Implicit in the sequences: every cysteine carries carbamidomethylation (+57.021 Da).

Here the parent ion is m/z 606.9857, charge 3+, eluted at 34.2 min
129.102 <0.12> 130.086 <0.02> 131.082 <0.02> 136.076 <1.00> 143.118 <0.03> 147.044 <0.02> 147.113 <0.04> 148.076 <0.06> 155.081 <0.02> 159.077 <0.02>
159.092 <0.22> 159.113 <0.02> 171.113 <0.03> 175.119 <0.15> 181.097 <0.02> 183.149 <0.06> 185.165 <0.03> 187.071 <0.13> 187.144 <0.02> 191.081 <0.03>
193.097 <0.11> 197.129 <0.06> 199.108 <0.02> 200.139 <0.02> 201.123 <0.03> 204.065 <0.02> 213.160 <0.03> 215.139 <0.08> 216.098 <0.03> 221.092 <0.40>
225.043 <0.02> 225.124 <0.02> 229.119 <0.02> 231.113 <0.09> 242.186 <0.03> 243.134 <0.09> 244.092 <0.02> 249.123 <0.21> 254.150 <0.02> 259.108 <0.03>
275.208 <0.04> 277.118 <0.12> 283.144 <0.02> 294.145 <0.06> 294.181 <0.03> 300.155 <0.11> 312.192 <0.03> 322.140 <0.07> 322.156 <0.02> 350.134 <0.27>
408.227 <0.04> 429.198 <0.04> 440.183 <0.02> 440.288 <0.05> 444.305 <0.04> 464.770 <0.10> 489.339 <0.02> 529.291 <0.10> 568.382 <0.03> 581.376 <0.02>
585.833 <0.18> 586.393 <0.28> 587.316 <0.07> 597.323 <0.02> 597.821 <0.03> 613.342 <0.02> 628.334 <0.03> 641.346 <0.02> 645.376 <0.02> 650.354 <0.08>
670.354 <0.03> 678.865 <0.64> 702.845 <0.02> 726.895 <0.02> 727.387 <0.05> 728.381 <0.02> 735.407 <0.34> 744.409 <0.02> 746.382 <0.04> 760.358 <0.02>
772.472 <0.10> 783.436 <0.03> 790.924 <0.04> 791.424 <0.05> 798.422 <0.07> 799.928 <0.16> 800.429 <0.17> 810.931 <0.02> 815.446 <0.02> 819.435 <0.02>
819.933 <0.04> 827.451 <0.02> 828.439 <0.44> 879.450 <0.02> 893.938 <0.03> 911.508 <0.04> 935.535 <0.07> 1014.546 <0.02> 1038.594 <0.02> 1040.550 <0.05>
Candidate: YGELGEIELANGEIRR, 99%
Mods: none; Matched intensity: 66%; Backbone bonds with an ion: 12 of 15; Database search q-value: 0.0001; Organism: Acetivibrio thermocellus; Measured neutral mass: 1817.935 Da; Stretches of unproven order: N11-E13, I14-R15
Fragment annotation:
mz,ion
136.076,imm Y
143.118,internal LG-CO
159.077,internal GE-CO
171.113,internal LG
175.119,y(1)
187.071,internal GE
193.097,a(2)
215.139,internal EL-CO
221.092,b(2)
225.124,internal EL-H2O
243.134,internal EL
300.155,internal GEL
322.140,a(3)
350.134,b(3)
408.227,y(7)++
429.198,internal ELGE
444.305,y(3)
464.770,y(8)++
529.291,y(9)++
585.833,y(10)++
613.342,y(5)-NH3
641.346,y(11)-H2O++
650.354,y(11)++
670.354,y(12)-NH3++
678.865,y(12)++
726.895,y(13)-NH3++
727.387,y(6)-NH3
735.407,y(13)++
744.409,y(6)
790.924,y(14)-H2O++
791.424,y(14)-H2O++ 13C
798.422,y(7)-NH3
799.928,y(14)++
800.429,y(14)++ 13C
815.446,y(7)
819.435,y(15)-H2O++
819.933,y(15)-NH3++
828.439,y(15)++
911.508,y(8)-NH3
1040.550,y(9)-NH3

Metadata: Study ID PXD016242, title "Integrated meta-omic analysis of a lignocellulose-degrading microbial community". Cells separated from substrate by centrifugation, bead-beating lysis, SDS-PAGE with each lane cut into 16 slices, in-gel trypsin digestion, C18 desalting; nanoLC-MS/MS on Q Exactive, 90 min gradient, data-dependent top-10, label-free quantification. Sample conditions: organism: SEM1b microbial consortium (Ruminiclostridium thermocellum, Coprothermobacter proteolyticus, Methanothermobacter thermautotrophicus and others); material: cells from culture; medium: spruce cellulose medium; time: 23 h. Digestion of the proteins employed trypsin. Instrument = Q Exactive; fragmentation = HCD.